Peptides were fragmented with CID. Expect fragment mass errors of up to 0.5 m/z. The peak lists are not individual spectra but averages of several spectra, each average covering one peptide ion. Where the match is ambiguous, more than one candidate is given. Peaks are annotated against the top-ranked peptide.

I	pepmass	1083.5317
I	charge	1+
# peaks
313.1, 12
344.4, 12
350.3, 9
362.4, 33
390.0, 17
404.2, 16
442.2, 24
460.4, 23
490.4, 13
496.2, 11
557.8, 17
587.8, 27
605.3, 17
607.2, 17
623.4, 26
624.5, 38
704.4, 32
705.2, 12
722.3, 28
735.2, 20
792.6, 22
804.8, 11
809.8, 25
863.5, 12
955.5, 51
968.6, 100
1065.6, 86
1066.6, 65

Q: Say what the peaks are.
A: y3 +SKK 362.4 | y5 +YV 624.5 | y8 +SQE 968.6 | b4 460.4 | b5 +Y 623.4 | b6 +V 722.3 | y3-H2O 344.4 | b4-H2O 442.2 | b5-H2O 605.3 | b6-H2O 704.4 | p-H2O 1065.6

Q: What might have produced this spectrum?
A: DSQEYVSKK
Confidence: confident, 99%
Competing matches: nothing close

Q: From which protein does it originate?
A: Fructose-bisphosphate aldolase class 2 (fbaA, P0AB71), residues 244 to 252.

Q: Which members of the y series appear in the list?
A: y3, y5 and y8.

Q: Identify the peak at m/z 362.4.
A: m/z 362.4 represents y3, namely the last 3 residues (SKK), charge 1+.